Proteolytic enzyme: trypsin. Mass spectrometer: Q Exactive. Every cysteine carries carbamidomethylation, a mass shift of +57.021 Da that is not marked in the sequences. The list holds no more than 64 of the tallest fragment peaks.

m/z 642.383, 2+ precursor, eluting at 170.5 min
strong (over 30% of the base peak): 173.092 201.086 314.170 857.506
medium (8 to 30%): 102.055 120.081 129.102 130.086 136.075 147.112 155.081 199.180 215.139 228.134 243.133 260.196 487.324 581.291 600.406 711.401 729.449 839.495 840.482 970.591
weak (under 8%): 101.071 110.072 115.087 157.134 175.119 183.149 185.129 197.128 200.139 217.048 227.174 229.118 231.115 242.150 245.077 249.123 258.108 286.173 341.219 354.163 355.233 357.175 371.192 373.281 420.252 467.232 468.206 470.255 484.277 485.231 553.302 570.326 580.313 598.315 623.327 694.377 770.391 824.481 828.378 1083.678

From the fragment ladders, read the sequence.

The precursor appears at m/z 642.383 with charge 2+; its neutral mass is 1282.751 Da.

Beginning at water plus a proton (19.018), read the y ions from the C-terminus:
y1 147.112: +128.094 = K
y2 260.196: +113.084 = L/I
y3 373.281: +113.085 = L/I
y4 487.324: +114.043 = N
y5 600.406: +113.082 = L/I
y6 729.449: +129.043 = E
y7 857.506: +128.057 = Q
y8 970.591: +113.085 = L/I
y9 1083.678: +113.087 = L/I
How far from the last y ion to MH+? 200.08 = a gap (could be A + E, in either order)

Beginning at a proton (1.007), read the b ions from the N-terminus:
b2 201.086: +200.079 = a gap (could be A + E, in either order)
b3 314.170: +113.084 = L/I

Together the steps give [200.079]LLQELNLLK, with each open stretch written as its mass. Leu and Ile weigh the same, so both are written L.

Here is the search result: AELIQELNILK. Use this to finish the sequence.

200.079: AE, 200.080 by calculation
Peptide mass: 1282.750 Da (calculated).

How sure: firm, 99%
Annotated peaks:
147.11	y1
260.20	y2
373.28	y3
487.32	y4
600.41	y5
729.45	y6
857.51	y7
970.59	y8
1083.68	y9
201.09	b2
314.17	b3
129.10	y1-H2O
130.09	y1-NH3
839.50	y7-H2O
840.48	y7-NH3
420.25	y7-H2O++
173.09	a2
286.17	a3
199.18	internal LI-CO
200.14	internal LN-CO
215.14	internal EL-CO
227.17	internal LI
228.13	internal LN
242.15	internal IQ
243.13	internal EL
258.11	internal QE
341.22	internal LNI
355.23	internal LIQ
357.18	internal ELN
371.19	internal IQE
484.28	internal ELIQ
485.23	internal QELN
101.07	imm. Q
102.06	imm. E